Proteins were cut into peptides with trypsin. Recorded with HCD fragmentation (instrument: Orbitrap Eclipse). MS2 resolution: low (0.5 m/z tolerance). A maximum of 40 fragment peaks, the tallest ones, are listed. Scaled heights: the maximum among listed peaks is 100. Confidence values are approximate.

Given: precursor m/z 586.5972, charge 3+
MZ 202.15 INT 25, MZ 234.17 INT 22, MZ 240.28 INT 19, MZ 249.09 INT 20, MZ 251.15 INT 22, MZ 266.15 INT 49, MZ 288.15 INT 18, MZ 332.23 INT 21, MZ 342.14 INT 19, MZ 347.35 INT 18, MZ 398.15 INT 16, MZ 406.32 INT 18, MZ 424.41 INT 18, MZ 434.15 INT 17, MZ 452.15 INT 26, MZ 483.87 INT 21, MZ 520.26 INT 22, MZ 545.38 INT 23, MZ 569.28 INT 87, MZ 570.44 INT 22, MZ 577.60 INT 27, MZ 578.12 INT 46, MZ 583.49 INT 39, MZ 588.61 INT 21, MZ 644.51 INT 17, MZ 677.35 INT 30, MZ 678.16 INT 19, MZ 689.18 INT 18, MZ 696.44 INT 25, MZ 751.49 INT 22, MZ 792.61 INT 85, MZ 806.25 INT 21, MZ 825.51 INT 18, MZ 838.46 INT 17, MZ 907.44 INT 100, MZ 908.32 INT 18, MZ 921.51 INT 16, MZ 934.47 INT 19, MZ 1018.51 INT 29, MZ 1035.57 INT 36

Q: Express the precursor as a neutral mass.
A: A neutral mass of 1756.770 Da follows from (m/z − 1.00728) × 3.

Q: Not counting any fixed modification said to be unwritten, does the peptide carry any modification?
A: The answer is yes: carbamidomethylation on C8.

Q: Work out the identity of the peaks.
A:
234.17 → y2 +SK
347.35 → y3 +L
792.61 → y7
921.51 → y8 +E
202.15 → b2 +SN
452.15 → b4 +LH
483.87 → b9^2
806.25 → b15^2
434.15 → y4 or b4-18
677.35 → y6 or b7

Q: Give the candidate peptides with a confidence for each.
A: SNLHPAGC(+57.02)EDDQSLSK
Chance of being right: 0.99
Not ruled out: none found